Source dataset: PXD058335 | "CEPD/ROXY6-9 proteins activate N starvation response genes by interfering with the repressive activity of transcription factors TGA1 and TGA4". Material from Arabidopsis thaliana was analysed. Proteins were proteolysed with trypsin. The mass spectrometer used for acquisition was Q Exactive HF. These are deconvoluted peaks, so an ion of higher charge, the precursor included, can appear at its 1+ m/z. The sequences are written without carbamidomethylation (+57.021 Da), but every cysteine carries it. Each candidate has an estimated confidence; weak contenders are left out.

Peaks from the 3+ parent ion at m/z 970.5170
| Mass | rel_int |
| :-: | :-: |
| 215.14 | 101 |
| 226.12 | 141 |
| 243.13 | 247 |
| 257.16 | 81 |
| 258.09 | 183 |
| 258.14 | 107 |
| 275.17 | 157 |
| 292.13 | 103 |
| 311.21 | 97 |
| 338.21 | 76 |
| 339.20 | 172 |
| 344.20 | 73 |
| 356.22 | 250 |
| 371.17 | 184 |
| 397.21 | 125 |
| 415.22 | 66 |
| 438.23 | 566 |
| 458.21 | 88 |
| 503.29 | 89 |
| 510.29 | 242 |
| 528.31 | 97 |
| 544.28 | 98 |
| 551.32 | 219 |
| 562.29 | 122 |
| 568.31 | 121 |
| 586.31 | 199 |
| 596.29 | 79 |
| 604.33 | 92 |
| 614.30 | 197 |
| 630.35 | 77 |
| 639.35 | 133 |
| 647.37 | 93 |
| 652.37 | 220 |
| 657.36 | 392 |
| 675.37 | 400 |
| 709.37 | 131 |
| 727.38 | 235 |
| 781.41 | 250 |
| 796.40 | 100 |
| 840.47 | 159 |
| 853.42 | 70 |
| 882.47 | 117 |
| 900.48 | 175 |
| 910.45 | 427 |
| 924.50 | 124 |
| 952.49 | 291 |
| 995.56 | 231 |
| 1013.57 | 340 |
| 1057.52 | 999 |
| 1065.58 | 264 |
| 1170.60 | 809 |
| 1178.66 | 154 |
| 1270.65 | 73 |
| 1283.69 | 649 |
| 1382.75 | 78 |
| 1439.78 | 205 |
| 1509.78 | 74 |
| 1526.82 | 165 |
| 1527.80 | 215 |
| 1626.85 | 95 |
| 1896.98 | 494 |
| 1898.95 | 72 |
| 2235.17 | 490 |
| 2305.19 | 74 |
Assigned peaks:
m/z 215.14: a2
m/z 226.12: internal-APG
m/z 243.13: b2
m/z 257.16: y2-H2O
m/z 258.09: internal-PC
m/z 258.14: y2-NH3
m/z 275.17: y2
m/z 292.13: internal-YQ
m/z 338.21: b3-H2O
m/z 339.20: internal-PGAL
m/z 356.22: b3
m/z 371.17: internal-LPC
m/z 438.23: y3
m/z 458.21: internal-PCLS
m/z 503.29: b4
m/z 551.32: y4
m/z 596.29: internal-PGALPC
m/z 604.33: b5
m/z 614.30: internal-PCLSGV
m/z 647.37: a6
m/z 652.37: y5
m/z 657.36: b6-H2O
m/z 675.37: b6
m/z 781.41: y6
m/z 882.47: b9-H2O
m/z 900.48: b9
m/z 910.45: y7
m/z 995.56: b10-H2O
m/z 1013.57: b10
m/z 1057.52: y8
m/z 1170.60: y9
m/z 1270.65: b12
m/z 1283.69: y10
m/z 1382.75: y11
m/z 1439.78: y12
m/z 1509.78: b15-H2O
m/z 1526.82: y13
m/z 1626.85: b16
m/z 1896.98: y16
m/z 2235.17: y20
Sequence: ELLFTAPGALPCLSGVILFEETLYQK
Certainty: 0.99
Chemical formula: C136H213N29O39S
Calculated monoisotopic mass: 2908.5296 Da
Precursor error: -0.2 ppm
Matched intensity: 75%
Bonds covered: 20 of 25
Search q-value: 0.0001
Measured neutral mass: 2908.529 Da
Residues whose order the peaks leave open: E1-L2, P7-A9, P11-C12, Q25-K26